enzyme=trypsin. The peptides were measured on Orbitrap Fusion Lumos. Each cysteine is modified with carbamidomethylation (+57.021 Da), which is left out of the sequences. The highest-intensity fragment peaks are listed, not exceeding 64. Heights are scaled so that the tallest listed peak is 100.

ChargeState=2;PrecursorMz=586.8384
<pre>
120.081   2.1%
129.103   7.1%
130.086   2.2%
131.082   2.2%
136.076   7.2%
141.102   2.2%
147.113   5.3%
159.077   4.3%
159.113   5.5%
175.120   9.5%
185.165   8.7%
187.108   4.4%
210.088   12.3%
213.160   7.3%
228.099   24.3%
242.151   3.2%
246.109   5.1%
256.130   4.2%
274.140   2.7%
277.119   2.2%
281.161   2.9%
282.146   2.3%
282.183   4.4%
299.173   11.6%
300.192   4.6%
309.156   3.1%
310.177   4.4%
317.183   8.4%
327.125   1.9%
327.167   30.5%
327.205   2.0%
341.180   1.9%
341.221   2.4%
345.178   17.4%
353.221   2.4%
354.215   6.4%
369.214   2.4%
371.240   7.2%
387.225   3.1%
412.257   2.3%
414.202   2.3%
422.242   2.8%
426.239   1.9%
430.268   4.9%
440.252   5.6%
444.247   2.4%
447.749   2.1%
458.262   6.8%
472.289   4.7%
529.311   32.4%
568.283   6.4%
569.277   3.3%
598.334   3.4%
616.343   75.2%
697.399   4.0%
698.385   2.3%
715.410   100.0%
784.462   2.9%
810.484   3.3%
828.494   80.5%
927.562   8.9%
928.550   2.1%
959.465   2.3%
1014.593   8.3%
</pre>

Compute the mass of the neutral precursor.
1171.662 Da, i.e. (m/z − 1.00728) × 2.

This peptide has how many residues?
It has 12 residues.

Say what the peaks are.
a2 131.082; b2 159.077; int. SV-CO 159.113; y1 175.120; int. VI-CO 185.165; int. SV 187.108; int. VI 213.160; b3-H2O 228.099; b3 246.109; int. GTP 256.130; int. SSV 274.140; int. VIS-H2O 282.183; int. VIS 300.192; a4 317.183; b4-H2O 327.167; b4 345.178; y3-NH3 354.215; y3 371.240; b5-H2O 426.239; b5 444.247; y4 472.289; y5 529.311; y6-H2O 598.334; y6 616.343; y8-H2O 810.484; y8 828.494; y9 927.562; y10 1014.593

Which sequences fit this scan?
- ASSVVISGTPVR (0.99)